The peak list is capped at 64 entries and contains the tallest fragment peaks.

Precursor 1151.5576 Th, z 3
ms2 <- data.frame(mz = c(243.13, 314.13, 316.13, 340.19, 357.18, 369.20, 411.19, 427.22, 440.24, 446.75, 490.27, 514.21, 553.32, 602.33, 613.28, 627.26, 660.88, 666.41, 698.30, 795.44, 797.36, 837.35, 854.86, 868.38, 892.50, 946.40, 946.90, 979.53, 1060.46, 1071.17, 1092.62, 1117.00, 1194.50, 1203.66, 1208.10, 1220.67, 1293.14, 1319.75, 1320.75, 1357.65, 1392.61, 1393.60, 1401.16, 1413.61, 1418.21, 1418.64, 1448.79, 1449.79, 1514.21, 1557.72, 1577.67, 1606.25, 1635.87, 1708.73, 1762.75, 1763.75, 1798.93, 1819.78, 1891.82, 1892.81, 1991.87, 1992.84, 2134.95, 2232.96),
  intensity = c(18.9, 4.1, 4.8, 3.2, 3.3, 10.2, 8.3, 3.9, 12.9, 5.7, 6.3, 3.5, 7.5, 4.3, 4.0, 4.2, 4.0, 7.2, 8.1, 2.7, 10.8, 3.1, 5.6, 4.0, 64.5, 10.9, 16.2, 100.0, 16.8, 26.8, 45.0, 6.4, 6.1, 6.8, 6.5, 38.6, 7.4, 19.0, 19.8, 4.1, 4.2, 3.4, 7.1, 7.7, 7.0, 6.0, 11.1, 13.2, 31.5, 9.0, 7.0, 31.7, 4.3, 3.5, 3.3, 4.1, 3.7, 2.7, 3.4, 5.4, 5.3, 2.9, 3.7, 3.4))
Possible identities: {"LEPSPESEAVEKDEDYWEVQISPELLAHGR": "90%"}
Modified residues: none
Error: +2.6 ppm
Explained intensity: 60%
Bond coverage: 14 of 29
Protein: Kinesin-like protein KIF22 (Kif22, Q3V300)
Precursor neutral mass: 3451.651 Da
Order not fixed by the main ion series: L1-E2, P5-W17, H28-R30
Labelled peaks: 979.53 -> y(9) | 892.50 -> y(8) | 1092.62 -> y(10) | 1220.67 -> y(11) | 1320.75 -> y(12)+i | 1319.75 -> y(12) | 243.13 -> b(2) | 1449.79 -> y(13)+i | 440.24 -> y(4) | 1448.79 -> y(13) | 369.20 -> y(3) | 411.19 -> int. EPSP | 553.32 -> y(5) | 666.41 -> y(6) | 1203.66 -> y(11)-NH3 | 1117.00 -> b(19)(2+) | 490.27 -> y(9)(2+) | 446.75 -> y(8)(2+) | 316.13 -> int. WE | 602.33 -> y(11)-NH3(2+) | 627.26 -> int. PSPESE | 314.13 -> int. EPS | 613.28 -> int. PESEAV | 427.22 -> b(4) | 514.21 -> int. PESEA | 357.18 -> int. EVQ | 340.19 -> b(3) | 795.44 -> y(7)

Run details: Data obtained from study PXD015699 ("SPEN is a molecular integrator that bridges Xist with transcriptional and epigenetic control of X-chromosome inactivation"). The sample derives from Mus musculus. Recorded for this sample: material: nuclear extract; extract: GFP-trap immunoprecipitate. The protease used was trypsin. MS2 spectra: HCD, acquired on Q Exactive HF-X.